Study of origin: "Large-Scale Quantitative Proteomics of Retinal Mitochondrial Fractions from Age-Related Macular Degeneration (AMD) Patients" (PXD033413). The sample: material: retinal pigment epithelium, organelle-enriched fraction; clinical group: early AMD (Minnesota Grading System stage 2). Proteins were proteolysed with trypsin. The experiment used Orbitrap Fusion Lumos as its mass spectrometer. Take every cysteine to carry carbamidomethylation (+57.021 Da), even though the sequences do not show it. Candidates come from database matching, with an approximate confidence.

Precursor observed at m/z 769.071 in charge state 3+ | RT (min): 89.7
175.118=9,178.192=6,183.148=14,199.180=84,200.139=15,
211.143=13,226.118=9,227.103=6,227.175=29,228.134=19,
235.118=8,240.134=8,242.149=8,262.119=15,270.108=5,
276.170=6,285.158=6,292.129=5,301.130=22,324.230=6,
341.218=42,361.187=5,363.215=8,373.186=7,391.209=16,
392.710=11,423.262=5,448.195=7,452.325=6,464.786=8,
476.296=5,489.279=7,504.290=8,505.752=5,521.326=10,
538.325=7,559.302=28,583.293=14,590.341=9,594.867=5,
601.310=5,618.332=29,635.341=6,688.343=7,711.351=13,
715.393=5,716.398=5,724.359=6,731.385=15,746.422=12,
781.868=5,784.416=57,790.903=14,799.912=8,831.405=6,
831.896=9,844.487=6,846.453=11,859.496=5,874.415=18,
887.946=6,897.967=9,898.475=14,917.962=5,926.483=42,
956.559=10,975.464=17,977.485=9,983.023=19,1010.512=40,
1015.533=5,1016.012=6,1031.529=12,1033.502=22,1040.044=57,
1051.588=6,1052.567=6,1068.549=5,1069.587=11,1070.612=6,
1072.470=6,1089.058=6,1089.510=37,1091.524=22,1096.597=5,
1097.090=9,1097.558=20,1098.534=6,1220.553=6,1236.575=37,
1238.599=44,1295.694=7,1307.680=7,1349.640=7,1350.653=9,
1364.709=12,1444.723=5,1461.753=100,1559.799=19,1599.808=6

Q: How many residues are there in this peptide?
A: 18 residues long.

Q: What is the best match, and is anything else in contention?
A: KFNVEKPLIFNTYQCYLK (prob. 0.99)

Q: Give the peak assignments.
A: y9 (1236.575), y8 (1089.510), b5 (618.332), y12 (1559.799), y6 (874.415), y7 (975.464), y4 (583.293), y5 (711.351), b6 (746.422), b8 (956.559), y10+i (1350.653), y10 (1349.640), b3-NH3 (373.186), b4 (489.279), y17^2 (1089.058), b2 (276.170), y8-NH3 (1072.470), b12^2 (716.398), y3 (423.262), y11-H2O (1444.723), y16^2 (1015.533), b5-NH3 (601.310)
Likely interfering peptide: IINLGPVHPGPLSPEPQPMGVR (3+, m/z 769.09): y1 (175.118), b2 (227.175), b3 (341.218), y5 (559.302), y7 (784.416), y9 (1010.512), y12 (1307.680), y13 (1364.709), y14 (1461.753)